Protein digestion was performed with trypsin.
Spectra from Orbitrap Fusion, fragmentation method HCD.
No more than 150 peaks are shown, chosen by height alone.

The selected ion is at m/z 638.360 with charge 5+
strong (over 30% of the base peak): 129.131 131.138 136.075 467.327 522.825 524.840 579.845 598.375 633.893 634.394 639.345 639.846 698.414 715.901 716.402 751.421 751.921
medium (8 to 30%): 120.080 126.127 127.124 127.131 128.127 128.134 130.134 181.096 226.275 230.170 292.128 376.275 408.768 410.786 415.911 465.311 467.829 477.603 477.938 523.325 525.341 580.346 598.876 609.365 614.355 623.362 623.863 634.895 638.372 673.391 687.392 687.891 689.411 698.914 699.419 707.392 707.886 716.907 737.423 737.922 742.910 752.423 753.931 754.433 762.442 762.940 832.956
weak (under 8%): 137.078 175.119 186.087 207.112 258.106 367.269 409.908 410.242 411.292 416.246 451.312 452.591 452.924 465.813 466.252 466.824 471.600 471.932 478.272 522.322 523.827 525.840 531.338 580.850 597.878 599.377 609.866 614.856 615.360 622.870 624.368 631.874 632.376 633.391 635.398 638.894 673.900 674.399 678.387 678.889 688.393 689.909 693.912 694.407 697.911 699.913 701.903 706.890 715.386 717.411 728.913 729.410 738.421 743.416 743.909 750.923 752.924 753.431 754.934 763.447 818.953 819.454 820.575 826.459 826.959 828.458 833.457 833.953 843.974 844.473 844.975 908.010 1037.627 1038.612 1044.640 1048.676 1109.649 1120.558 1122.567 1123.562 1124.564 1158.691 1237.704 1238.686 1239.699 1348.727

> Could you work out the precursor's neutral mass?
3186.764 Da = 5 × (m/z − 1.00728).

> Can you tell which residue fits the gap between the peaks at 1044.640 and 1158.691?
They sit 114.051 apart, and that matches asparagine (N) (residue mass 114.043).

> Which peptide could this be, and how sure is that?
[+229.1629]-K[+229.1629]QTIDNSQGAYQEAFDISK[+229.1629]K[+229.1629]
How sure: 99%

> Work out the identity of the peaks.
376.275 y1, 367.269 y2²⁺, 410.786 y3²⁺, 467.327 y4²⁺, 1048.676 y5, 524.840 y5²⁺, 598.375 y6²⁺, 633.893 y7²⁺, 698.414 y8²⁺, 762.442 y9²⁺, 843.974 y10²⁺, 908.010 y12²⁺, 715.386 y15³⁺, 408.768 b3²⁺, 465.311 b4²⁺, 1044.640 b5, 522.825 b5²⁺, 1158.691 b6, 579.845 b6²⁺, 623.362 b7²⁺, 687.392 b8²⁺, 715.901 b9²⁺, 751.421 b10²⁺, 832.956 b11²⁺, 689.411 y8-H2O²⁺, 753.931 y9-NH3²⁺, 614.355 b7-H2O²⁺, 678.387 b8-H2O²⁺, 706.890 b9-H2O²⁺, 707.392 b9-NH3²⁺, 742.910 b10-NH3²⁺, 186.087 internal-QG, 258.106 internal-QE, 292.128 internal-YQ, 120.080 immonium F, 136.075 immonium Y, 230.170 cleaved tag, 126.127 reporter, 127.124 reporter, 127.131 reporter, 128.127 reporter, 128.134 reporter, 129.131 reporter, 130.134 reporter, 131.138 reporter, 137.078 immonium Y isotope, 411.292 y3²⁺ isotope, 465.813 b4²⁺ isotope, 467.829 y4²⁺ isotope, 523.325 b5²⁺ isotope, 523.827 b5²⁺ 2nd isotope, 525.341 y5²⁺ isotope, 525.840 y5²⁺ 2nd isotope, 580.346 b6²⁺ isotope, 580.850 b6²⁺ 2nd isotope, 598.876 y6²⁺ isotope, 599.377 y6²⁺ 2nd isotope, 614.856 b7-H2O²⁺ isotope, 615.360 b7-H2O²⁺ 2nd isotope, 623.863 b7²⁺ isotope, 624.368 b7²⁺ 2nd isotope, 634.394 y7²⁺ isotope, 634.895 y7²⁺ 2nd isotope, 635.398 y7²⁺ 3rd isotope, 678.889 b8-H2O²⁺ isotope, 687.891 b8²⁺ isotope, 688.393 b8²⁺ 2nd isotope, 689.909 y8-H2O²⁺ isotope, 698.914 y8²⁺ isotope, 699.419 y8²⁺ 2nd isotope, 716.402 b9²⁺ isotope, 716.907 b9²⁺ 2nd isotope, 717.411 b9²⁺ 3rd isotope, 743.416 b10-NH3²⁺ isotope, 751.921 b10²⁺ isotope, 752.423 b10²⁺ 2nd isotope, 752.924 b10²⁺ 3rd isotope, 754.433 y9-NH3²⁺ isotope, 754.934 y9-NH3²⁺ 2nd isotope, 762.940 y9²⁺ isotope, 763.447 y9²⁺ 2nd isotope, 833.457 b11²⁺ isotope, 833.953 b11²⁺ 2nd isotope, 844.473 y10²⁺ isotope, 844.975 y10²⁺ 2nd isotope

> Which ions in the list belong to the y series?
y1, y2, y3, y4, y5, y6, y7, y8, y9, y10, y12 and y15.

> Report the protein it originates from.
14-3-3 protein theta (YWHAQ, P27348), residues 139 to 158.

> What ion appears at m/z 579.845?
Peak m/z 579.845 -> b6²⁺: the first 6 residues (KQTIDN), charge 2+.